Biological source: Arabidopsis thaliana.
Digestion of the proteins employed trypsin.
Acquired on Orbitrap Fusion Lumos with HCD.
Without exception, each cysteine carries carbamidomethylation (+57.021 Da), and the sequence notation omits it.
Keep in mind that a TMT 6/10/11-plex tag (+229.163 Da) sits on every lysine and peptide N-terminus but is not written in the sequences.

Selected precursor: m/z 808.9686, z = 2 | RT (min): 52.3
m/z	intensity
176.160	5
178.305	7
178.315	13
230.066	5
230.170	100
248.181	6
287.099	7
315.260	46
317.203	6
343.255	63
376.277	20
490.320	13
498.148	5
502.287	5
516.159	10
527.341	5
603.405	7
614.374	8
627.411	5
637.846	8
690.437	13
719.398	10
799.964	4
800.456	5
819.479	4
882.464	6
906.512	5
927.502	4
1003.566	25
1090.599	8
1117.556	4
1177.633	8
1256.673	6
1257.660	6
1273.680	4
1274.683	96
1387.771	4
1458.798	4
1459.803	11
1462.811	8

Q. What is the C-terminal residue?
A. Lysine, written K.

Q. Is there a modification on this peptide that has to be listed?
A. Negative.

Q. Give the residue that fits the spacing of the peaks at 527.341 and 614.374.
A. A residue mass of 87.032, that of serine (S), matches the observed gap of 87.033.

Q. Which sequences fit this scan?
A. IPSSPSESLNK
Match confidence: confident, 99%

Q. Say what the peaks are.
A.
ion	m/z
cleaved tag	230.17
y10	1274.68
b1	343.26
a1	315.26
y7	1003.57
y1	376.28
y2	490.32
y4	690.44
y10++	637.85
y9	1177.63
y8	1090.60
b4	614.37
y3	603.41
y10-H2O	1256.67
y10-NH3	1257.66
b3	527.34
y6	906.51
y7++	502.29
parent-NH3++	800.46
b7	927.50
parent-H2O++	799.96
y5	819.48

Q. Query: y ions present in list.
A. y1, y2, y3, y4, y5, y6, y7, y8, y9 and y10.

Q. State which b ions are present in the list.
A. b1, b3, b4 and b7.